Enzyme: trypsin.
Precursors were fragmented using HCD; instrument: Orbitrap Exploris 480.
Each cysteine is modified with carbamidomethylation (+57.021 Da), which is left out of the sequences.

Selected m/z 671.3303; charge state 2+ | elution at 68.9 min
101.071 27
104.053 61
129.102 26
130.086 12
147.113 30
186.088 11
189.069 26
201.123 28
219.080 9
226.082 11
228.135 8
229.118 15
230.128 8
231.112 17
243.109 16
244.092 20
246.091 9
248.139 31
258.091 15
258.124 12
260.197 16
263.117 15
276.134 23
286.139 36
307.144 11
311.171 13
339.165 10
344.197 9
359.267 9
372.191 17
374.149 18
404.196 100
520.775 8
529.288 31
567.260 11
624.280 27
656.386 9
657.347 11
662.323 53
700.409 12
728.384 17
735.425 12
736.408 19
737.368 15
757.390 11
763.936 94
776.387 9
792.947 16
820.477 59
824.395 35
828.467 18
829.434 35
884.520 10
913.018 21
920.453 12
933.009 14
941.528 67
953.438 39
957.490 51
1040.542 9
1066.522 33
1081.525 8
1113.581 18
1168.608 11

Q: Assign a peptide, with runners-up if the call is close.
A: QFIESLGYPCK
Est. probability: 99%

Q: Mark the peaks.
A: 404.196 = y3, 662.323 = prec-H2O²⁺, 953.438 = y8, 824.395 = y7, 1066.522 = y9, 248.139 = a2, 147.113 = y1, 624.280 = y5, 101.071 = a1, 129.102 = y1-H2O, 276.134 = b2, 372.191 = b3-NH3, 737.368 = y6, 920.453 = b8-H2O, 258.124 = b2-H2O, 130.086 = y1-NH3, 307.144 = y2, 567.260 = y4, 757.390 = b7-H2O

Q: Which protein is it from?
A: Bifunctional purine biosynthesis protein PurH (purH, Q8A155, Bacteroides thetaiotaomicron), residues 42 to 52 (other genes whose proteins hold it: 2).

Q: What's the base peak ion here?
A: The ion y3 accounts for m/z 404.196: the last 3 residues (PCK), charge 1+.